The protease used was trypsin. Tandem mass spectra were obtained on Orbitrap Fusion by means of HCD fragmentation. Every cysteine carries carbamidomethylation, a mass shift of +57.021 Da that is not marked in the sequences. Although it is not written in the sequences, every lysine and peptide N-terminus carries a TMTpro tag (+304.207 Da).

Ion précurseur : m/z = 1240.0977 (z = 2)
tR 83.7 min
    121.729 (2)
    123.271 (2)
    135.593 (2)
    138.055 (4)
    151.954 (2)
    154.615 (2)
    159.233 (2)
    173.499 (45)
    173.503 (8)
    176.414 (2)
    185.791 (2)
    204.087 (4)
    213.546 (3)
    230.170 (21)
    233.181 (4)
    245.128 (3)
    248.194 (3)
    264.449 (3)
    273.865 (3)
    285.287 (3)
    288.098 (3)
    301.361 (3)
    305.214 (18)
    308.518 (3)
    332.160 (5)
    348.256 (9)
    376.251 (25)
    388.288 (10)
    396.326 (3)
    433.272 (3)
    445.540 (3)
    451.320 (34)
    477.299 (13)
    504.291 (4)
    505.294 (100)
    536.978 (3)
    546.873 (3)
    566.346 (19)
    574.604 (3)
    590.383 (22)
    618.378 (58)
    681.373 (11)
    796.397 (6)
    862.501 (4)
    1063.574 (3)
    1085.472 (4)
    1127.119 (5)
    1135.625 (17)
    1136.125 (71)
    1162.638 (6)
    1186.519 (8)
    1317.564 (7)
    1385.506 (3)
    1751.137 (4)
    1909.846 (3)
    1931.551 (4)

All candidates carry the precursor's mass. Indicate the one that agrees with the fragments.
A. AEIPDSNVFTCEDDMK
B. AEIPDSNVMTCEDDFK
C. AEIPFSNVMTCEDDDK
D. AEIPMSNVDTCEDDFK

Answer: C
Series b and y, matched ions: 4 for A, 4 for B, 13 for C and 4 for D.

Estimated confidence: confident, 99%
Fragment assignments:
ion	m/z
internal-PF	245.128
intact tag	305.214
internal-PFS	332.160
a1	348.256
b1	376.251
y1	451.320
a2	477.299
b2	505.294
y2	566.346
a3	590.383
b3	618.378
y3	681.373
y4	796.397
b5	862.501
b7	1063.574
y6	1085.472
b8	1162.638
y7	1186.519
y8	1317.564